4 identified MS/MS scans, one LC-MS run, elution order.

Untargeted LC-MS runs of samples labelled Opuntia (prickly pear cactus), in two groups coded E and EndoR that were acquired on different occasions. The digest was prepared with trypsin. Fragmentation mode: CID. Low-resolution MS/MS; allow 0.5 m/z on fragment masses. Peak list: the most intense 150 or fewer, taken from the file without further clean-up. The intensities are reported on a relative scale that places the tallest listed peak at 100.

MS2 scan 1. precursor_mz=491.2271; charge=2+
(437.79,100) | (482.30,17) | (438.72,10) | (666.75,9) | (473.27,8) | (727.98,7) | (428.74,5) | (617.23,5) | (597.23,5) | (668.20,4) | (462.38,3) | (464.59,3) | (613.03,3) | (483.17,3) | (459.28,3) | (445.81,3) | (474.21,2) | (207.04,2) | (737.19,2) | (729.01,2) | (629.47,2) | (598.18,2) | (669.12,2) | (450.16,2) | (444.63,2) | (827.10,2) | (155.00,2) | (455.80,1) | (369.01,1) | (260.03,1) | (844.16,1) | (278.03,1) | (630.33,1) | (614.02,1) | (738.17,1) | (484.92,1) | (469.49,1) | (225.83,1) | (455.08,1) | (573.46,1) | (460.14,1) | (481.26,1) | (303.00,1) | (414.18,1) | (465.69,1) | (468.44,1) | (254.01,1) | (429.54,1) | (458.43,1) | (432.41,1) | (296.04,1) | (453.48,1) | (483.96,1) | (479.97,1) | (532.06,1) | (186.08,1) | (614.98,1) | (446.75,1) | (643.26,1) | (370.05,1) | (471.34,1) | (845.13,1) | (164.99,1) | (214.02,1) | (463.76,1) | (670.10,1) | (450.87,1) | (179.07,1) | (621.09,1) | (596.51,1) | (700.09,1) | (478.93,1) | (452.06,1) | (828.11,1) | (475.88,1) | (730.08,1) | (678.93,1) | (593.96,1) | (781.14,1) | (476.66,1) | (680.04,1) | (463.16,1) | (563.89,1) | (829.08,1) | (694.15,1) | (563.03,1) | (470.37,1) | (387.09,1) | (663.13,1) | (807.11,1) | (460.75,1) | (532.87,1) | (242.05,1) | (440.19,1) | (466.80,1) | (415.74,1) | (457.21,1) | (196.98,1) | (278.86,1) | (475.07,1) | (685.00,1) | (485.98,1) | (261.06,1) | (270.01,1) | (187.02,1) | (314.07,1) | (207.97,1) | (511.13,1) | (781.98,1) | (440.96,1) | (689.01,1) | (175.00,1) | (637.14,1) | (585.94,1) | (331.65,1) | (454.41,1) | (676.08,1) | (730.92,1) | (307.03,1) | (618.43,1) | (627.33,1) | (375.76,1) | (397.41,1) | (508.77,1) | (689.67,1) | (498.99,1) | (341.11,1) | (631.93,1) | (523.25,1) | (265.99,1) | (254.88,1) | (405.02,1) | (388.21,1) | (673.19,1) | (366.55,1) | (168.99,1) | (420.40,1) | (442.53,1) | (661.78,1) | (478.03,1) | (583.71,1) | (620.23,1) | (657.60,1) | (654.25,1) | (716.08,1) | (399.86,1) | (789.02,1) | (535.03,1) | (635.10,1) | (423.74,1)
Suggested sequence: GPVDYM[+15.9949]GAR, probability 90%
Explained intensity: 11% | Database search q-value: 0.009 | Neutral mass: 980.440 Da | Stretches of unproven order: G1-V3, Y5-R9
What each peak is: y5 (613.03) | y6 (727.98) | parent-H2O(2+) (482.30) | y5+i (614.02) | y6+i (729.01)

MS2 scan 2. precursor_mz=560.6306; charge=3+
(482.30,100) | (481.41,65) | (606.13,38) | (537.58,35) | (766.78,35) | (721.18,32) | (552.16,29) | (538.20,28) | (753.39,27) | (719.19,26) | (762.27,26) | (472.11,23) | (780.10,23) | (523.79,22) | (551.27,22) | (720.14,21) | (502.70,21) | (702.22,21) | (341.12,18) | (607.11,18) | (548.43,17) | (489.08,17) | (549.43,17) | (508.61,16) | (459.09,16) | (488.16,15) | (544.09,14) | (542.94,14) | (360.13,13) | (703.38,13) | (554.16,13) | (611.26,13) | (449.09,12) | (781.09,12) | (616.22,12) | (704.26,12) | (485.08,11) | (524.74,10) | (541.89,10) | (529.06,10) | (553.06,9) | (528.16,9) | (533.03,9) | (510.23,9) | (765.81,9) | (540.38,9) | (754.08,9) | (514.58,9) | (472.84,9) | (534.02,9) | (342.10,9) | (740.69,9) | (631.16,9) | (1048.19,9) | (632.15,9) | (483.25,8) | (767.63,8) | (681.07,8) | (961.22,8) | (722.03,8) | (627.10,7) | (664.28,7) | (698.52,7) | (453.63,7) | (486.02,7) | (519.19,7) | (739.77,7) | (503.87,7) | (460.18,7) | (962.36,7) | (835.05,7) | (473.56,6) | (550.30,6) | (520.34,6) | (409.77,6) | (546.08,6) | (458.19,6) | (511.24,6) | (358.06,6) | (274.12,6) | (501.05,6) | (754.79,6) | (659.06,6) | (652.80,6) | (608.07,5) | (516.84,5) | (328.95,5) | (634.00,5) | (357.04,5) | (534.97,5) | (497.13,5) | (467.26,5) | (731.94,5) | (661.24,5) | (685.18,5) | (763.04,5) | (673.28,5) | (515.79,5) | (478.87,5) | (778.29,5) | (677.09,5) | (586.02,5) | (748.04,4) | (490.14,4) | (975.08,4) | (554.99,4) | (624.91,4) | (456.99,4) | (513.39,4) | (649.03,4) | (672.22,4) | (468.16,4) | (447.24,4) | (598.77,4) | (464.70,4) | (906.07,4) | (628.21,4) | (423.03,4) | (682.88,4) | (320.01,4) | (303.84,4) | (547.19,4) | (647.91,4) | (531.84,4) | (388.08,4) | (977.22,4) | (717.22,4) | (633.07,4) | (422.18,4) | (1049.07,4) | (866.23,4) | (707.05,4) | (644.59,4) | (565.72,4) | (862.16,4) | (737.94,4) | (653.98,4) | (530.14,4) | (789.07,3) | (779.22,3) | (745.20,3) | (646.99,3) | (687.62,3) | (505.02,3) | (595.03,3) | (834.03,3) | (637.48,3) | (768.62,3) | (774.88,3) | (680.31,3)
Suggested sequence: GVYETPGGTVLFNAVR, probability 99%
Explained intensity: 22% | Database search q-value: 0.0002 | Neutral mass: 1678.870 Da | Stretches of unproven order: G1-V2, T5-T9, N13-A14, V15-R16
What each peak is: y2 (274.12) | y4 (459.09) | y5 (606.13) | y6 (719.19) | y12(2+) (616.22) | y14(2+) (762.27) | b3 (320.01) | b4 (449.09) | b9 (862.16) | b10 (961.22) | b10(2+) (481.41) | b11(2+) (537.58) | b12(2+) (611.26) | y6-NH3 (702.22) | b15(2+) or y14-H2O(2+) (753.39) | y5+i (607.11)

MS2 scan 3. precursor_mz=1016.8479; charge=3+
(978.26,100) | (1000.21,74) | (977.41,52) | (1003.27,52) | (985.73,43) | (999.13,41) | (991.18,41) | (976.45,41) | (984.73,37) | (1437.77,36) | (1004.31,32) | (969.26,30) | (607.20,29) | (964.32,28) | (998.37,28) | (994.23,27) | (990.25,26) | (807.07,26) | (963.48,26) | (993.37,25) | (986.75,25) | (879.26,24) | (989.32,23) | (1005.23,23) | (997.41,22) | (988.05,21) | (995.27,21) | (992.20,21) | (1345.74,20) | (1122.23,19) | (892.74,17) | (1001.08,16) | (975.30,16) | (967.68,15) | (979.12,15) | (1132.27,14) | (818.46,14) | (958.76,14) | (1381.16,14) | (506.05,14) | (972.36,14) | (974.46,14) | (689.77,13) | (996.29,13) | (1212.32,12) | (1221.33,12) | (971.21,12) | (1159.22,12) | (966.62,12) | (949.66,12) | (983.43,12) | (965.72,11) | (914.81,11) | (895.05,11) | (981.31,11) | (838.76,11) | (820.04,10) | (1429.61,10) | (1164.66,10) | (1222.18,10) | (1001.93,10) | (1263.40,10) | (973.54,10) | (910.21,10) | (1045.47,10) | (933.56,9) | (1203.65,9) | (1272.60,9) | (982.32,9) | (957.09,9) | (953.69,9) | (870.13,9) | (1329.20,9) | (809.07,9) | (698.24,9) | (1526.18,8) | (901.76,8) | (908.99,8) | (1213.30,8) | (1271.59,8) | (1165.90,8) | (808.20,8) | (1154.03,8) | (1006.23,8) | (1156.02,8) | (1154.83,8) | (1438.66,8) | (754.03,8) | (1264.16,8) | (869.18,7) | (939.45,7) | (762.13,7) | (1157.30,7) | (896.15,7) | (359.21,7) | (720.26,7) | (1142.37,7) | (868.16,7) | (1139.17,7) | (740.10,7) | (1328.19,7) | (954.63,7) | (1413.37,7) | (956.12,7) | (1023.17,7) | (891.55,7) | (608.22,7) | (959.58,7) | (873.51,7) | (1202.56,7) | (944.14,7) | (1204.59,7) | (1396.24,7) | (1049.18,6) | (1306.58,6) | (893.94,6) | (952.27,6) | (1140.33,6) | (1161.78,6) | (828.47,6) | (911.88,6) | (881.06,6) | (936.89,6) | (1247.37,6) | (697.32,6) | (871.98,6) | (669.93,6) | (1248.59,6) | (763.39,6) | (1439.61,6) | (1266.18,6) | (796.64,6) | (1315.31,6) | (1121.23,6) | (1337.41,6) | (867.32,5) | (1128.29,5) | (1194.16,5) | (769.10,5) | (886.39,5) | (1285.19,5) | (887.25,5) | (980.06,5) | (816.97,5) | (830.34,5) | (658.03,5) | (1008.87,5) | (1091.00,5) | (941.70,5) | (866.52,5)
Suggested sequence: QNTTVDKPEEATVIEM[+15.9949]NEPVSLTFALR, probability 99%
Explained intensity: 17% | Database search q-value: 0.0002 | Neutral mass: 3047.522 Da | Stretches of unproven order: Q1-E10, A11-V13, I14-M16, P19-V20
What each peak is: y4 (506.05) | y6 (720.26) | y7 (807.07) | y9 (1003.27) | y10 (1132.27) | y14(2+) (818.46) | y17(2+) (953.69) | b10 (1142.37) | b13 (1413.37) | b16(2+) (901.76) | b17(2+) (958.76) | b21(2+) (1164.66) | b22(2+) (1221.33) | b24(2+) (1345.74) | b25(2+) (1381.16) | b26(2+) (1437.77) | b7-H2O (769.10) | b13-H2O(2+) (698.24) | y5 or b11(2+) (607.20) | y7+i (808.20) | y9+i (1004.31)

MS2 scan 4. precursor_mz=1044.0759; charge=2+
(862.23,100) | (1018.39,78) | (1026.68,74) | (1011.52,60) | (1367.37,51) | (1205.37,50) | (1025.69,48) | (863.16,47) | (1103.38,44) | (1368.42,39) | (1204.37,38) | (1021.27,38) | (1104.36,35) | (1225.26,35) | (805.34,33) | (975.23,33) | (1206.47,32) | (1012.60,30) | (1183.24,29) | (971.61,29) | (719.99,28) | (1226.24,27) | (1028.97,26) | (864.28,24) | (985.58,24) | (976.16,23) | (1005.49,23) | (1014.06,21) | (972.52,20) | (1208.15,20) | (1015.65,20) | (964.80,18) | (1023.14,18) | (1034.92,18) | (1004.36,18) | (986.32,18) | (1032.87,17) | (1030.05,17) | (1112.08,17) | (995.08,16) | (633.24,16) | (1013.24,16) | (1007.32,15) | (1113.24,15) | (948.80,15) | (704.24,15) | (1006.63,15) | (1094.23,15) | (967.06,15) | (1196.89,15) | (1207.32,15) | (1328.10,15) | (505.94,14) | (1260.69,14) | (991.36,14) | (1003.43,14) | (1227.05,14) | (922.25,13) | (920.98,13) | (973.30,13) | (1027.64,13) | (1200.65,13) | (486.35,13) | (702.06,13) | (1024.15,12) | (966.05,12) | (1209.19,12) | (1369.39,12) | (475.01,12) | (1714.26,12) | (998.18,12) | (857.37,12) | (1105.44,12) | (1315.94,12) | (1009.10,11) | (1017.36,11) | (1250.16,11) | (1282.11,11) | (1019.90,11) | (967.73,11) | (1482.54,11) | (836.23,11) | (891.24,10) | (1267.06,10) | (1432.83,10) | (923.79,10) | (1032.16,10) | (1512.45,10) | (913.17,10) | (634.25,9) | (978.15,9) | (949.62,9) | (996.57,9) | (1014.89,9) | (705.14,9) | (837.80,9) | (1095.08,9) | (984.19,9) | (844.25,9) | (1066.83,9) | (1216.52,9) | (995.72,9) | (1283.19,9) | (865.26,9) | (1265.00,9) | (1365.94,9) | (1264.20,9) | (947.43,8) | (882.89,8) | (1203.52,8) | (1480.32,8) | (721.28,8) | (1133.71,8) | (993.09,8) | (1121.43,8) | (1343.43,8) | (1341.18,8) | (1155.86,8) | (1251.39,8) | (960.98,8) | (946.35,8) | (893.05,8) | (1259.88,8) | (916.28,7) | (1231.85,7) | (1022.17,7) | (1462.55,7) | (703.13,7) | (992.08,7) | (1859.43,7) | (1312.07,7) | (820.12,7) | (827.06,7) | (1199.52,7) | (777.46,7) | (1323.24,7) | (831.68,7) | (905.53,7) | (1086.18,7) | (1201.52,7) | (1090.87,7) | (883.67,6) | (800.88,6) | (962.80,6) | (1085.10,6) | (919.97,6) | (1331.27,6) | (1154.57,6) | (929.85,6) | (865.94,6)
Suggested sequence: VQDYTLYTGALGTAFLLLK, probability 99%
Explained intensity: 29% | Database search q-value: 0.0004 | Neutral mass: 2086.137 Da | Stretches of unproven order: V1-Y4, T5-L6, G9-A10, F15-K19
What each peak is: y5 (633.24) | y6 (704.24) | y7 (805.34) | y8 (862.23) | y9 (975.23) | y11 (1103.38) | y12 (1204.37) | y13 (1367.37) | b4 (505.94) | b6 (719.99) | b8 (984.19) | b11 (1225.26) | y8-H2O (844.25) | y14-H2O (1462.55) | b6-H2O (702.06) | b7-NH3 (865.94) | b8-H2O (966.05) | b8-NH3 (967.06) | b9-H2O (1023.14) | b10-H2O (1094.23) | parent-H2O(2+) (1034.92) | y8+i (863.16) | y9+i (976.16) | b10-H2O+i (1095.08) | y11+i (1104.36) | b11+i (1226.24) | y13+i (1368.42)